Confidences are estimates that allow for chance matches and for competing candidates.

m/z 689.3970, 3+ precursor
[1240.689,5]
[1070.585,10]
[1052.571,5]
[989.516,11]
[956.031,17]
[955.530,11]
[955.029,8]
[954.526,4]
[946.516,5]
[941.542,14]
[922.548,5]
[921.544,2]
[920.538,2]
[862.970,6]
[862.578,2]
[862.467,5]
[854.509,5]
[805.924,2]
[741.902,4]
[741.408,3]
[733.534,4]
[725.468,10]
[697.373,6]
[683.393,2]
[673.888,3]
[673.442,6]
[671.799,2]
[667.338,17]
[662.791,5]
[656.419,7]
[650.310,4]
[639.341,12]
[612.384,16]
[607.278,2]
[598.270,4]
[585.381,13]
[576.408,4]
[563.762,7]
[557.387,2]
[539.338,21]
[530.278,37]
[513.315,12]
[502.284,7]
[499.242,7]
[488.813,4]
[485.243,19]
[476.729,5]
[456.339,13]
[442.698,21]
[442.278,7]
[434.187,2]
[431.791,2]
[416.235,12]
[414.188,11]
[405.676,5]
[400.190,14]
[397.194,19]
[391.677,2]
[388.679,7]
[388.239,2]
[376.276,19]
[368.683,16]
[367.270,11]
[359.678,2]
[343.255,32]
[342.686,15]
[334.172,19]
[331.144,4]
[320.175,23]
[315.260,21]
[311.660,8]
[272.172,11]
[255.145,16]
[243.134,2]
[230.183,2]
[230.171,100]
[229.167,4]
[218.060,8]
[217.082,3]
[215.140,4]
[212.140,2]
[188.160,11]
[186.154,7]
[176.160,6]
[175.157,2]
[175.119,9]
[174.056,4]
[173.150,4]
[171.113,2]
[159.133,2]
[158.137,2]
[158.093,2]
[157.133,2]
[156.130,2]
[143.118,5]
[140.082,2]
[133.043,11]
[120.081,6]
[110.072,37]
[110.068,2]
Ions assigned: {"y1 +K[TMT6plex]": 376.276, "y2 +K[TMT6plex]": 733.534, "y2++": 367.270, "y3 +E": 862.578, "y3++": 431.791, "y4++ +N": 488.813, "y5++ +T": 539.338, "y8++ +AW[Dioxidation]D": 741.408, "y9++ +E": 805.924, "y10++ +L": 862.467, "b1 +[TMT6plex]-I": 343.255, "b2 +L": 456.339, "b3 +E": 585.381, "b4 +A": 656.419, "b6 +W[Dioxidation]D": 989.516, "y7-NH3++": 697.373, "a1": 315.260, "a3": 557.387, "prec-H2O+++": 683.393, "whole tag": 230.171, "y10++ iso1": 862.970}
Leading candidate: [TMT6plex]-ILEAW[Dioxidation]DTNEK[TMT6plex]K[TMT6plex]
Chance of being right: 85%
Alternative assignments: another sequence or form (prob. 15%)
Mass error: +1.3 ppm; Share of listed intensity explained: 31%; Backbone bonds with an ion: 9 of 10; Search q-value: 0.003; Protein match: Serine/threonine-protein phosphatase 6 regulatory subunit 3 (Ppp6r3, Q922D4); Protein's organism: Mus musculus; Stretches of unproven order: W5-D6

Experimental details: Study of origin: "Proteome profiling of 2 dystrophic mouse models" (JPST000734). Species of origin: Mus musculus. Sample details: strain: C57BL/6 background; material: tibialis anterior muscle; health: mixed: healthy and Duchenne muscular dystrophy models; time: 80 weeks of age; multiplexed genotypes: wild type, mdx, mdx52 (3 mice each); fraction: IEF fraction 67. Cleavage enzyme: trypsin. MS instrument: Q Exactive | fragmentation: HCD.